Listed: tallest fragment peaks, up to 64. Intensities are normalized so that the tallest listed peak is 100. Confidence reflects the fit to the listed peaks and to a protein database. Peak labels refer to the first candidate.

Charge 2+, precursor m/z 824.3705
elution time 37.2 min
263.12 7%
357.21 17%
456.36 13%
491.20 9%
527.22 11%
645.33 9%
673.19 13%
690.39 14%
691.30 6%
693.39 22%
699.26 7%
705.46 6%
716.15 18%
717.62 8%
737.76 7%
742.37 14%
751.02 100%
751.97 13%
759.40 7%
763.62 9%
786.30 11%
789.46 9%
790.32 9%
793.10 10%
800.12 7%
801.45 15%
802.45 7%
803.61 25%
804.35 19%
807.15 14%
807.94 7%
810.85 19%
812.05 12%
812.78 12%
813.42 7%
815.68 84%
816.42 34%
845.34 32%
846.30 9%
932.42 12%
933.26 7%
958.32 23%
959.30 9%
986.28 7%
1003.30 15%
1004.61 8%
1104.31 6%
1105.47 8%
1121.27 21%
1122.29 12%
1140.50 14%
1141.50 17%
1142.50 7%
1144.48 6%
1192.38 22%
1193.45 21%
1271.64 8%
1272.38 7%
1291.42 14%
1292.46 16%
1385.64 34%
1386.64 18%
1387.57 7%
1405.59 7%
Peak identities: 263.12 is y2, 357.21 is b3, 456.36 is b4, 527.22 is b5, 645.33 is y5, 673.19 is b6-NH3, 690.39 is b6, 691.30 is b6 13C, 693.39 is b12++, 699.26 is y6-NH3, 716.15 is y6, 751.02 is b13++, 786.30 is b7-NH3, 803.61 is b7, 815.68 is parent-H2O++, 845.34 is y7, 846.30 is y7 13C, 932.42 is b8, 933.26 is b8 13C, 958.32 is y8, 959.30 is y8 13C, 986.28 is b9-NH3, 1003.30 is b9, 1104.31 is y9-NH3, 1121.27 is y9, 1122.29 is y9 13C, 1140.50 is b10, 1192.38 is y10, 1271.64 is b11, 1291.42 is y11, 1385.64 is b12, 1386.64 is b12 13C
Call: NEIVAYIEAHMNDE
Confidence in the match: 0.99
Modified residues: none
Elemental formula: C70H106N18O26S
Theoretical neutral mass: 1646.7246 Da
Share of listed intensity explained: 64%
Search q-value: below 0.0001
Precursor neutral mass: 1646.726 Da
Stretches of unproven order: N1-I3

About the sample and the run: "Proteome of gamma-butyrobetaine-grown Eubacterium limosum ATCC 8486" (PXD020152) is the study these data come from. Organism of origin: Eubacterium limosum. Sample conditions: strain: ATCC 8486; genome: CP019962.1; material: cells; treatment: gamma-butyrobetaine as growth substrate; dose: 50 mM; medium: defined anaerobic low salt medium. Peptides were produced with trypsin as the protease. Measurements were performed with Orbitrap Fusion as the instrument. Fragments were measured at unit resolution, so match them within 0.5 m/z.